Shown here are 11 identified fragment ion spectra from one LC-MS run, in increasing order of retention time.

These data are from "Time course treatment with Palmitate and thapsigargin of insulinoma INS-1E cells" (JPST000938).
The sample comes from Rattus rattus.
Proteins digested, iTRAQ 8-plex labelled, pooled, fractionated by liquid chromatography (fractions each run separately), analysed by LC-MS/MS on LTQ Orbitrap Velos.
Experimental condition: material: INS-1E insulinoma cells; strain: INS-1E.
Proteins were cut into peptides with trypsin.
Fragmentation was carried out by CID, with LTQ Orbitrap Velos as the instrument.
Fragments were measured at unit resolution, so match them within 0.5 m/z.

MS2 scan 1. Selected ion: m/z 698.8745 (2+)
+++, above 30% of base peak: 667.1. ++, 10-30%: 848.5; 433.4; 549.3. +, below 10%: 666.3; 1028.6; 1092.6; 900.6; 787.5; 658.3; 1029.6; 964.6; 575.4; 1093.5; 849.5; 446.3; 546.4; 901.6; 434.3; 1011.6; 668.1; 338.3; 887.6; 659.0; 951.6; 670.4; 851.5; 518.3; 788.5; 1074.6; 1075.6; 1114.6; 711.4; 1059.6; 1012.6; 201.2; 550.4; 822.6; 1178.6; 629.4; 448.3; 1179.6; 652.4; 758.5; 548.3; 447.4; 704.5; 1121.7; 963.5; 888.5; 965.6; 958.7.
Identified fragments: y4 = 446.3 | y5 +E = 575.4 | y7 +M(+15.99)E = 851.5 | y8 +I = 964.6 | b1 +(+304.21)-Q = 433.4 | b2 +I = 546.4 | b5 +M(+15.99)EE = 951.6 | b7 +AV = 1121.7 | a2 = 518.3 | b1 13C = 434.3 | y4 13C = 447.4 | y8 13C = 965.6
Peptide call: (+304.21)-QIM(+15.99)EEAVTR (strong)
Elemental formula: C51[13C]7H101N16[15N]O20S
Calculated monoisotopic mass: 1395.7335 Da
Error: +0.7 ppm
Observed mass: 1395.734 Da

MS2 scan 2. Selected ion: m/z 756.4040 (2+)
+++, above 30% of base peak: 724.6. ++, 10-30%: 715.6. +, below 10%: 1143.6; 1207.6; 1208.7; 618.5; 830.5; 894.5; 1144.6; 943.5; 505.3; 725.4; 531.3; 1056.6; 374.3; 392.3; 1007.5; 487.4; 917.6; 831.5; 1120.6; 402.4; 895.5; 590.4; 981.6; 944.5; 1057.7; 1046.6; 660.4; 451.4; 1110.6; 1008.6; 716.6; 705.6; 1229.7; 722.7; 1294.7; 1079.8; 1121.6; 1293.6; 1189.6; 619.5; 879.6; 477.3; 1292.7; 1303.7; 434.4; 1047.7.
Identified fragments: y4 = 531.3 | y7 +SM(+15.99)E = 894.5 | y8 +I = 1007.5 | b1 +(+304.21)-S = 392.3 | b2 +L = 505.3 | b3 +I = 618.5 | b6 +SM(+15.99)E = 981.6 | b7 +E = 1110.6 | b2-H2O = 487.4 | b3 13C = 619.5 | y7 13C = 895.5 | y8 13C = 1008.6
Peptide call: (+304.21)-SLISM(+15.99)EEINR (strong)
Elemental formula: C56[13C]7H110N17[15N]O22S
Calculated monoisotopic mass: 1510.7968 Da
Error: -2.2 ppm
Observed mass: 1510.793 Da

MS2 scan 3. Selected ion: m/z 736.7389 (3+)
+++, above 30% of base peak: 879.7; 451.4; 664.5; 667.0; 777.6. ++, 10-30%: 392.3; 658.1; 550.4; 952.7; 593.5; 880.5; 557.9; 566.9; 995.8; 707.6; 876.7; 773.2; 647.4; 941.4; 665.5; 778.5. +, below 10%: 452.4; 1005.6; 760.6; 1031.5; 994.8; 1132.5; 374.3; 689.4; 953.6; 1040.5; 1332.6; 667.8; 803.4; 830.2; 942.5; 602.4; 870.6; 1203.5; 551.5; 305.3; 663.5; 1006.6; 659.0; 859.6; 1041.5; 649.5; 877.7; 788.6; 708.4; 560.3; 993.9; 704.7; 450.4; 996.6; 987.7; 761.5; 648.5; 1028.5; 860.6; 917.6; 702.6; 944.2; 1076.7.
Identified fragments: y1 +K(+304.21) = 451.4 | y2 +V = 550.4 | y3 +N = 664.5 | y4 +L = 777.6 | y5 +V = 876.7 | y6 +E = 1005.6 | y7 +A = 1076.7 | y12 2+ = 760.6 | b1 +(+304.21)-S = 392.3 | b3 +PA = 560.3 | b4 +E = 689.4 | b5 +N = 803.4 | b7 +GG = 917.6 | b8 +N = 1031.5 | b9 +T = 1132.5 | b9 2+ = 566.9 | b10 +A = 1203.5 | b10 2+ = 602.4 | b11 +E = 1332.6 | b11 2+ = 667.0 | b13 2+ +VL = 773.2 | b15 2+ +NV = 879.7 | y3-NH3 = 647.4 | y5-NH3 = 859.6 | y6-H2O = 987.7 | b9-H2O 2+ = 557.9 | b10-H2O 2+ = 593.5 | b11-H2O 2+ = 658.1 | b12-H2O 2+ = 707.6 | y1 13C = 452.4 | y2 13C = 551.5 | y3-NH3 13C = 648.5 | y3 13C = 665.5 | y4 13C = 778.5 | y5 13C = 877.7 | y6 13C = 1006.6
Peptide call: (+304.21)-SPAENGGNTAEVLNVK(+304.21) (very strong)
Elemental formula: C80[13C]14H158N26[15N]2O32
Calculated monoisotopic mass: 2207.2007 Da
Error: -2.7 ppm
Observed mass: 2207.195 Da

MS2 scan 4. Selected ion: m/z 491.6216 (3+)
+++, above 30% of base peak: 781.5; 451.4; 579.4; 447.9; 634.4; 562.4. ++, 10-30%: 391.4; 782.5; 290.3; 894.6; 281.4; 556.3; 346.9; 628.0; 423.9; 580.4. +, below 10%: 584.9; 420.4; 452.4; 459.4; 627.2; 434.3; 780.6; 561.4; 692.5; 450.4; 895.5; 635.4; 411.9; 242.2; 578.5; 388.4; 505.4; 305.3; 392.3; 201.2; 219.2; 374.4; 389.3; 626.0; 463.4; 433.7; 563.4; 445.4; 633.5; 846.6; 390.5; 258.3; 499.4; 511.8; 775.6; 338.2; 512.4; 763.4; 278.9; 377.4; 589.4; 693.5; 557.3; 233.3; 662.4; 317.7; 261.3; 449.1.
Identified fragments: y1 +K(+304.21) = 451.4 | y2 +Q = 579.4 | y2 2+ = 290.3 | y3 +L = 692.5 | y3 2+ = 346.9 | y4 2+ +F = 420.4 | b1 +(+304.21)-E = 434.3 | b2 +A = 505.4 | b3 +E = 634.4 | b4 +F = 781.5 | b4 2+ = 391.4 | b5 +L = 894.6 | b5 2+ = 447.9 | y2-NH3 = 562.4 | b4-H2O = 763.4 | y1 13C = 452.4 | y2-NH3 13C = 563.4 | y2 13C = 580.4 | b3 13C = 635.4 | y3 13C = 693.5 | b4 13C = 782.5 | b5 13C = 895.5
Peptide call: (+304.21)-EAEFLQK(+304.21) (very strong)
Elemental formula: C53[13C]14H109N15[15N]2O19
Calculated monoisotopic mass: 1471.8496 Da
Error: -4.5 ppm
Observed mass: 1471.843 Da

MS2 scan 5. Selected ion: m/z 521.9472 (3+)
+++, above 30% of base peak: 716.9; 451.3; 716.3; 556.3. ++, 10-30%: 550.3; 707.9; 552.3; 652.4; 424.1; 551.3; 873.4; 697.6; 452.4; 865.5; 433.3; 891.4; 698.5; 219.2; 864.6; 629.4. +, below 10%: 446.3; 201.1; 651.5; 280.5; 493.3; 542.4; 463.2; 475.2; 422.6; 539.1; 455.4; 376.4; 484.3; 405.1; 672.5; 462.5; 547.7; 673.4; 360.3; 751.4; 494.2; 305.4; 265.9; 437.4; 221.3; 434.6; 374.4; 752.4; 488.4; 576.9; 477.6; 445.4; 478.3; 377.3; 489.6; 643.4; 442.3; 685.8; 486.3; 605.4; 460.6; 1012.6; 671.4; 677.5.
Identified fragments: y8 = 891.4 | y8 2+ = 446.3 | b2 +(+304.21)-AS = 463.2 | b10 2+ = 652.4 | b11 2+ +E = 716.9 | y5-H2O = 552.3 | y8-H2O = 873.4 | b11-H2O 2+ = 707.9 | b3-H2O or y10-H2O 2+ = 542.4
Peptide call: (+304.21)-ASPLPHSPPDEL (strong)
Elemental formula: C63[13C]7H110N17[15N]O22
Calculated monoisotopic mass: 1562.8247 Da
Error: -3.2 ppm
Observed mass: 1562.820 Da

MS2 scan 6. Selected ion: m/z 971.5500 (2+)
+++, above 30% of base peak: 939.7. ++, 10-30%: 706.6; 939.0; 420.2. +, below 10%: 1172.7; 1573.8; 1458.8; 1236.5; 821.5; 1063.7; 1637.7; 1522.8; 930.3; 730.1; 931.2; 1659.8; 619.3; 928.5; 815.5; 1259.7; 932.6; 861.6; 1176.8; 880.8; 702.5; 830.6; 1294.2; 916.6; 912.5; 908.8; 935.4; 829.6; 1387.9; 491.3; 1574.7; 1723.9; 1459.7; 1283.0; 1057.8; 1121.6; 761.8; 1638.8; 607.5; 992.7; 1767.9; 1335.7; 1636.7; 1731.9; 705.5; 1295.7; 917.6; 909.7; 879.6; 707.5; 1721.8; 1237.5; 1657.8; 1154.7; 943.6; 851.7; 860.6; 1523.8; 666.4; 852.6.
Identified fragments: y3 +VK(+304.21)R = 706.6 | y4 +D = 821.5 | y6 +IE = 1063.7 | y7 +L = 1176.8 | y10 +AQM(+15.99) = 1522.8 | b1 +(+304.21)-D = 420.2 | b2 +A = 491.3 | b3 +Q = 619.3 | b7 = 1121.6 | b9 +DV = 1335.7 | y5-H2O = 932.6 | b5-H2O = 861.6 | y3 13C = 707.5 | y10 13C = 1523.8
Peptide call: (+304.21)-DAQM(+15.99)LIEDVK(+304.21)R (very strong)
Elemental formula: C69[13C]14H144N22[15N]2O26S
Calculated monoisotopic mass: 1941.0815 Da
Error: +2.0 ppm
Observed mass: 1941.085 Da

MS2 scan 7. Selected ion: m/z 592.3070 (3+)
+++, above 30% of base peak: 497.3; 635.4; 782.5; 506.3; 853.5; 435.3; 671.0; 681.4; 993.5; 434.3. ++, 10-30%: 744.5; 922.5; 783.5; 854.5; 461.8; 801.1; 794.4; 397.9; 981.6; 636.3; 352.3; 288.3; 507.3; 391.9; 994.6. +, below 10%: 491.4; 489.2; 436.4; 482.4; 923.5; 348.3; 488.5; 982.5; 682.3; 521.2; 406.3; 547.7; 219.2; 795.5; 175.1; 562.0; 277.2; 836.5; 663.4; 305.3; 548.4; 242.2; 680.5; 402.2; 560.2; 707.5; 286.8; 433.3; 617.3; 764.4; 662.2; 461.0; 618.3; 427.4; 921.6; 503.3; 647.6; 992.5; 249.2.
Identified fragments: y1 +R = 175.1 | y2 +L = 288.3 | y3 +F = 435.3 | y4 +A = 506.3 | y5 +E = 635.4 | y6 +F = 782.5 | y6 2+ = 391.9 | y7 +A = 853.5 | y7 2+ = 427.4 | y8 +Q = 981.6 | y8 2+ = 491.4 | b1 +(+304.21)-E = 434.3 | b2 +S = 521.2 | b3 +C(+57.02) = 681.4 | b4 +L = 794.4 | b4 2+ = 397.9 | b5 +Q = 922.5 | b5 2+ = 461.8 | b6 +A = 993.5 | b6 2+ = 497.3 | b9 2+ +FEA = 671.0 | b10 2+ +F = 744.5 | b11 2+ +L = 801.1 | y5-H2O = 617.3 | y6-H2O = 764.4 | y7-NH3 = 836.5 | y8-H2O 2+ = 482.4 | b2-H2O = 503.3 | a1 = 406.3 | y3 13C = 436.4 | y4 13C = 507.3 | y5 13C = 636.3 | b3 13C = 682.3 | y6 13C = 783.5 | b4 13C = 795.5 | y7 13C = 854.5 | b5 13C = 923.5 | y8 13C = 982.5 | b6 13C = 994.6
Peptide call: (+304.21)-ESC(+57.02)LQAFEAFLR (very strong)
Elemental formula: C72[13C]7H123N20[15N]O23S
Calculated monoisotopic mass: 1773.9027 Da
Error: -2.0 ppm
Observed mass: 1773.899 Da

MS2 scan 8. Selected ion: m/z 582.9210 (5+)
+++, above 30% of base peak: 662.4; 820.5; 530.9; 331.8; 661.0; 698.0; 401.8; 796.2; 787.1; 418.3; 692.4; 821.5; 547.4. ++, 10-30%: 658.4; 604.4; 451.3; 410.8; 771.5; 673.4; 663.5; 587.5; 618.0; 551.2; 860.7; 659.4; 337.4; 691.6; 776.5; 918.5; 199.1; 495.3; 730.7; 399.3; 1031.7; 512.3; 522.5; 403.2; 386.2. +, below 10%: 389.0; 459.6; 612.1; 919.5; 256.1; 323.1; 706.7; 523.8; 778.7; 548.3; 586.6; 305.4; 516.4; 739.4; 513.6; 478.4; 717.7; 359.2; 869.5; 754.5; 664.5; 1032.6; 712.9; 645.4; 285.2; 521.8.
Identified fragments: y1 +K(+304.21) = 451.3 | y3 +PN = 662.4 | y3 2+ = 331.8 | y4 +N = 776.5 | y4 2+ = 389.0 | y7 2+ +GNL = 530.9 | y9 2+ +FI = 661.0 | y10 2+ +L = 717.7 | b1 +(+304.21)-I = 418.3 | b2 +E = 547.4 | b3 +G = 604.4 | b5 +SE = 820.5 | b11 2+ = 739.4 | b12 2+ +L = 796.2 | b13 2+ +F = 869.5 | y3-NH3 = 645.4 | b12-H2O 2+ = 787.1 | b13-H2O 2+ = 860.7 | b4-H2O or b10-H2O 2+ = 673.4 | y3 13C = 663.5 | b5 13C = 821.5
Peptide call: (+304.21)-IEGSEPTTPFNLFIGNLNPNK(+304.21) (very strong)
Elemental formula: C118[13C]14H208N32[15N]2O39
Calculated monoisotopic mass: 2909.5748 Da
Error: -2.1 ppm
Observed mass: 2909.569 Da

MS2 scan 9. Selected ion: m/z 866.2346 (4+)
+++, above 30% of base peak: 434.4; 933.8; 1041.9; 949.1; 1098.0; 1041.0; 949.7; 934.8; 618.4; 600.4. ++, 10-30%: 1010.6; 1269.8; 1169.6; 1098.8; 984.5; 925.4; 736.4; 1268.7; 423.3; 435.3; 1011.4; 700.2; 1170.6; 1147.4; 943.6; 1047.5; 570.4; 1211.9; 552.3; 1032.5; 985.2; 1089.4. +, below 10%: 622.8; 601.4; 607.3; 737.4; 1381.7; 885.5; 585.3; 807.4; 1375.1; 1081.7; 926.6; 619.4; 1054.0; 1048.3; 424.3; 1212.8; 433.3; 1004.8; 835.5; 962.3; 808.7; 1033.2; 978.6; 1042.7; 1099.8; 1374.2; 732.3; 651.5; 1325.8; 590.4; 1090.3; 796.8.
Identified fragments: y2 +K(+304.21)R = 607.3 | y8 2+ = 700.2 | y13 2+ = 933.8 | y13 3+ = 622.8 | y14 2+ +T = 984.5 | y15 2+ +N = 1041.0 | y16 2+ +I = 1098.0 | y17 2+ +V = 1147.4 | y18 2+ +E = 1211.9 | y20 2+ +ID = 1325.8 | y22 3+ +PP = 949.1 | y24 3+ +PS = 1010.6 | b3 +(+304.21)-EPS = 618.4 | b8 = 1169.6 | b9 +V = 1268.7 | b10 +I = 1381.7 | y5-H2O = 978.6 | b3-H2O = 600.4 | b1 or y4 2+ = 434.4 | b3-H2O 13C = 601.4 | b3 13C = 619.4 | b8 13C = 1170.6
Peptide call: (+304.21)-EPSPPIDEVINTPGVVDRFVEFLK(+304.21)R (very strong)
Elemental formula: C144[13C]14H253N39[15N]2O45
Calculated monoisotopic mass: 3460.9180 Da
Error: -2.5 ppm
Observed mass: 3460.909 Da

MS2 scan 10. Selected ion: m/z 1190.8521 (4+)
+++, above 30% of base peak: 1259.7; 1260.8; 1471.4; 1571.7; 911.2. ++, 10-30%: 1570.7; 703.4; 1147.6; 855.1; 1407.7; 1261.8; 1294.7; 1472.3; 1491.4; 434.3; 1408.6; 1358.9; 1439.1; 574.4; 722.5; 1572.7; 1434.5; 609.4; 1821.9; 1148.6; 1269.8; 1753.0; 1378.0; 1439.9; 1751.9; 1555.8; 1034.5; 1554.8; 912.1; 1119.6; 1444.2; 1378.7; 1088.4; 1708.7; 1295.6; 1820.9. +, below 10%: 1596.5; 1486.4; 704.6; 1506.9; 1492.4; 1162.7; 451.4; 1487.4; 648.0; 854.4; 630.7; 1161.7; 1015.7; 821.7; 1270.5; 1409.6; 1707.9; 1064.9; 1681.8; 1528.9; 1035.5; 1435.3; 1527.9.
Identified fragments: y1 +K(+304.21) = 451.4 | y3 +SA = 609.4 | y4 +I = 722.5 | y5 +V = 821.7 | y7 +GH = 1015.7 | y8 +F = 1162.7 | y9 +P = 1259.7 | y9 2+ = 630.7 | y10 +V = 1358.9 | b1 +(+304.21)-E = 434.3 | b4 +GPD = 703.4 | b7 +GC(+57.02)N = 1034.5 | b8 +I = 1147.6 | b8 2+ = 574.4 | b9 +F = 1294.7 | b9 2+ = 648.0 | b10 +I = 1407.7 | b11 +Y = 1570.7 | b12 +H = 1707.9 | b12 2+ = 854.4 | b13 +L = 1820.9 | b13 2+ = 911.2 | b17 2+ = 1161.7 | b19 2+ +TD = 1269.8 | b22 2+ +SEI = 1434.5 | b24 2+ +LQ = 1554.8 | a8 = 1119.6 | b4 13C = 704.6 | b7 13C = 1035.5 | b8 13C = 1148.6 | y9 13C = 1260.8 | b9 13C = 1295.6 | b10 13C = 1408.6 | b12 13C = 1708.7
Peptide call: (+304.21)-EGPDGC(+57.02)NIFIYHLPQEFTDSEILQM(+15.99)FVPFGHVISAK(+304.21) (very strong)
Elemental formula: C204[13C]14H327N51[15N]2O62S2
Calculated monoisotopic mass: 4759.3916 Da
Error: -2.6 ppm
Observed mass: 4759.379 Da

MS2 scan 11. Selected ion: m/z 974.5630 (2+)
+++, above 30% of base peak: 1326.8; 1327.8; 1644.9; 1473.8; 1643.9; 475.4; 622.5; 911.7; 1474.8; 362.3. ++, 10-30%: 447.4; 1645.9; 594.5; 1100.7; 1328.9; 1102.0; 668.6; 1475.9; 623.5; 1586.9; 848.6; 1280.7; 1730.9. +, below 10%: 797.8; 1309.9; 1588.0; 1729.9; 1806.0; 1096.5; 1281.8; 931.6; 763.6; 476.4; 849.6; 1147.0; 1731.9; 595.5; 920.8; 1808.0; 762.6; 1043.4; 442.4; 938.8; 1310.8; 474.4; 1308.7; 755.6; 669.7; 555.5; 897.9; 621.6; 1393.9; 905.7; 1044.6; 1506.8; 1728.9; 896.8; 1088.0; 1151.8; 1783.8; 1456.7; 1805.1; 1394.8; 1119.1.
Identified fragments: y4 = 442.4 | y5 +L = 555.5 | y6 +L = 668.6 | y10 = 1100.7 | y12 +PE = 1326.8 | y13 +F = 1473.8 | y14 +I = 1586.9 | b1 +(+304.21)-G = 362.3 | b2 +I = 475.4 | b3 +F = 622.5 | b5 +PE = 848.6 | b6 +G = 905.7 | b8 +FV = 1151.8 | b9 +E = 1280.7 | b10 +L = 1393.9 | b11 +L = 1506.8 | y12-H2O = 1308.7 | a2 = 447.4 | a3 = 594.5 | b2 13C = 476.4 | b3 13C = 623.5 | y6 13C = 669.7 | b5 13C = 849.6 | b9 13C = 1281.8 | y12 13C = 1327.8 | b10 13C = 1394.8 | y13 13C = 1474.8 | y14 13C = 1588.0
Peptide call: (+304.21)-GIFPEGFVELLGPLR (very strong)
Elemental formula: C86[13C]7H146N21[15N]O23
Calculated monoisotopic mass: 1947.1136 Da
Error: -1.1 ppm
Observed mass: 1947.111 Da